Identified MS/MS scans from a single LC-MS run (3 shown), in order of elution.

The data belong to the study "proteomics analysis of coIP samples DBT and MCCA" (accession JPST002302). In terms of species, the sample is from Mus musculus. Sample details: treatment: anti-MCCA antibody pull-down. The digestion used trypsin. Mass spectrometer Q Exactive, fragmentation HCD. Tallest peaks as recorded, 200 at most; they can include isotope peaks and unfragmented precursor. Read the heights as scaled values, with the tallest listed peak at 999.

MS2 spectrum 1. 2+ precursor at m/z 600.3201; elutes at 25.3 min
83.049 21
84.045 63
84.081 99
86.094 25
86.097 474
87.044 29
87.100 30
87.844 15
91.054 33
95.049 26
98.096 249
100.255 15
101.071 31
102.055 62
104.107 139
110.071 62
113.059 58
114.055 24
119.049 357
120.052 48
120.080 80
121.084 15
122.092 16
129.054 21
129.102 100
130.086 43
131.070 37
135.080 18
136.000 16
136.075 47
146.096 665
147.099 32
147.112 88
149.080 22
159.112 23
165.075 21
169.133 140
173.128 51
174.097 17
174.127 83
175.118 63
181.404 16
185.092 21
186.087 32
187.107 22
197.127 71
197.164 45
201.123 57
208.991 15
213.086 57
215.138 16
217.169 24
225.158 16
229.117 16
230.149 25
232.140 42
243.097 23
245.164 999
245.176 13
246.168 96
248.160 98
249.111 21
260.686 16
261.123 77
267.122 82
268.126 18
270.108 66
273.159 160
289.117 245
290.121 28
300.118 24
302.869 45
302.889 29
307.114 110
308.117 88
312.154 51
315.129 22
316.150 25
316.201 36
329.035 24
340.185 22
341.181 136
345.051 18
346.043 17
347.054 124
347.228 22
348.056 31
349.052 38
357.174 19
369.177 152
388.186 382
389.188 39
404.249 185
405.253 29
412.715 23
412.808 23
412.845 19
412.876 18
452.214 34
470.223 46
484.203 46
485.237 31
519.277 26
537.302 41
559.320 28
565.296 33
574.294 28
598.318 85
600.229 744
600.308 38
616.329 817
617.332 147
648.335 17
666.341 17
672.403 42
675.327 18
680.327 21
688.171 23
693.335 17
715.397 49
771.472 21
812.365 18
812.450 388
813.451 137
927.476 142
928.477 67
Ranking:
* [+26.0157]-VFDPVPDGVTK: 90%
Fragment matches: immonium K-NH3 84.081; a1 98.096; immonium F 120.080; immonium F M+1 121.084; y1-H2O 129.102; y1-NH3 130.086; y1 147.112; internal PV-CO 169.133; internal VT-CO 173.128; internal DP-CO 185.092; internal PV 197.127; internal VT 201.123; internal DP 213.086; y2-H2O 230.149; a2 245.164; a2 M+1 246.168; y2 248.160; internal PDG 270.108; b2 273.159; internal DPV 312.154; y3 347.228; internal VPDG 369.177; b3 388.186; b3 M+1 389.188; y4 404.249; y4 M+1 405.253; internal PDGVT 470.223; b4 485.237; y5 519.277; internal PVPDGV 565.296; y6-H2O 598.318; y6 616.329; y6 M+1 617.332; y7 715.397; y8 812.450; y8 M+1 813.451; y9 927.476; y9 M+1 928.477

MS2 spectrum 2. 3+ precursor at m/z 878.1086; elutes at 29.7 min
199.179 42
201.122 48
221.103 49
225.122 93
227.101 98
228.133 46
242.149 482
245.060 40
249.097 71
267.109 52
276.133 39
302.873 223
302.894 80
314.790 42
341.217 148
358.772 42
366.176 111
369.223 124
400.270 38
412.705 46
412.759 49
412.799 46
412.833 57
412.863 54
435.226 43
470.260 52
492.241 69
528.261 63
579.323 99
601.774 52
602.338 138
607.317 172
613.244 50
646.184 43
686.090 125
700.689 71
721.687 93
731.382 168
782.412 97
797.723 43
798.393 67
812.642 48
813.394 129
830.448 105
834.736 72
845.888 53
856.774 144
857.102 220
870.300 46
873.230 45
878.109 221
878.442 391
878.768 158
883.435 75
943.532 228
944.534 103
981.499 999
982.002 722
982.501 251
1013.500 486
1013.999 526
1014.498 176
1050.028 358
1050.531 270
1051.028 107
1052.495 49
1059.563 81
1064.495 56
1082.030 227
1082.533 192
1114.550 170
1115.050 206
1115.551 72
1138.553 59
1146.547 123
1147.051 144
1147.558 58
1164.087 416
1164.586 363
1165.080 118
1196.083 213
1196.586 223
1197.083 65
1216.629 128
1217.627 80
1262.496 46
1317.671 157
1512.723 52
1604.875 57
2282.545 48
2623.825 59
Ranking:
* LQVEHPVTEM[+15.9949]ITGTDLVEWQLR plus a sodium ion in place of a proton (+21.982 Da), site not determined: 90%
Fragment matches: b2-NH3 225.122; b2 242.149; b3 341.217; internal VEH 366.176; b4 470.260; b9^2+ 528.261; a5 579.323; b10^2+ 601.774; y4 602.338; b5 607.317; y5 731.382; y20^3+ 797.723; y6 830.448; parent-CH4SO^3+ 856.774; parent-CH4SO^3+ M+1 857.102; parent^3+ 878.109; parent^3+ M+1 878.442; y7 943.532; y7 M+1 944.534; y17-CH4SO^2+ 981.499; y17-CH4SO^2+ M+1 982.002; y17-CH4SO^2+ M+2 982.501; y17^2+ 1013.500; y17^2+ M+1 1013.999; y17^2+ M+2 1014.498; y18-CH4SO^2+ 1050.028; y18-CH4SO^2+ M+1 1050.531; y18-CH4SO^2+ M+2 1051.028; y18^2+ 1082.030; y18^2+ M+1 1082.533; y19-CH4SO^2+ 1114.550; y19-CH4SO^2+ M+1 1115.050; y19-CH4SO^2+ M+2 1115.551; b10-CH4SO 1138.553; y19^2+ 1146.547; y19^2+ M+1 1147.051; y19^2+ M+2 1147.558; y20-CH4SO^2+ 1164.087; y20-CH4SO^2+ M+1 1164.586; y20-CH4SO^2+ M+2 1165.080; y20^2+ 1196.083; y20^2+ M+1 1196.586; y20^2+ M+2 1197.083; y10 1216.629; y10 M+1 1217.627; y11 1317.671

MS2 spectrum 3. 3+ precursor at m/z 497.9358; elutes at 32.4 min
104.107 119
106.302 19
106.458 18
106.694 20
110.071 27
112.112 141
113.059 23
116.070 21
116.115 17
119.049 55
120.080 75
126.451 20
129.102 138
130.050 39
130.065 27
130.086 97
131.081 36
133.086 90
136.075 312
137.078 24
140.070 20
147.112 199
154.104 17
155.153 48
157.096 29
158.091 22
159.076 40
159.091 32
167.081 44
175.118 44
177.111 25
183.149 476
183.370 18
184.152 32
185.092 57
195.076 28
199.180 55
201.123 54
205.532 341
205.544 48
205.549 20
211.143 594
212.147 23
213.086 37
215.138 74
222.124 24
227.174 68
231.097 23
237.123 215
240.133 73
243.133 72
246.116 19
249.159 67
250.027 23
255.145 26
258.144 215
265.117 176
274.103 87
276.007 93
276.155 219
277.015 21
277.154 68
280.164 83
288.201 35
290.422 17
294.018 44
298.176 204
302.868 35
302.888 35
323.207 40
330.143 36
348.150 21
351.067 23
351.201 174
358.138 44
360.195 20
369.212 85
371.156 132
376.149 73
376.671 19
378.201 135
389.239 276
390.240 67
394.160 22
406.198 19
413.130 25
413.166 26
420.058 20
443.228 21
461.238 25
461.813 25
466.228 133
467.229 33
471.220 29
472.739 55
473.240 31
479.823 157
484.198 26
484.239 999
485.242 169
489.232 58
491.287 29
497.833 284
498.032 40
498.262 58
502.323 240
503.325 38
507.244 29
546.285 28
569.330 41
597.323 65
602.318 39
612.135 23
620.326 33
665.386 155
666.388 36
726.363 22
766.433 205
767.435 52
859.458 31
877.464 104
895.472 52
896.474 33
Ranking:
* [+26.0157]-LASADIETYLLEK: 90%
Fragment matches: a1 112.112; y1-H2O 129.102; y1-NH3 130.086; internal AS-CO 131.081; immonium Y 136.075; immonium Y M+1 137.078; y1 147.112; internal AS 159.076; a2 183.149; a2 M+1 184.152; internal LL-CO 199.180; b2 211.143; b2 M+1 212.147; internal ET-H2O 213.086; internal IE-CO 215.138; internal LL 227.174; internal ET 231.097; internal TY-CO 237.123; internal IE 243.133; internal YL-CO 249.159; y2-H2O 258.144; internal TY 265.117; internal SAD 274.103; y2 276.155; internal YL 277.154; b3-H2O 280.164; b3 298.176; b4-H2O 351.201; b4 369.212; internal ETY-H2O 376.149; internal TYL 378.201; y3 389.239; internal YLL 390.240; internal ETY 394.160; b5-H2O 466.228; b5-H2O M+1 467.229; b5 484.239; b5 M+1 485.242; internal TYLL 491.287; y4 502.323; y4 M+1 503.325; internal IETY 507.244; a6 569.330; b6 597.323; y5 665.386; y5 M+1 666.388; b7 726.363; y6 766.433; y6 M+1 767.435; y7-H2O 877.464; y7 895.472; y7 M+1 896.474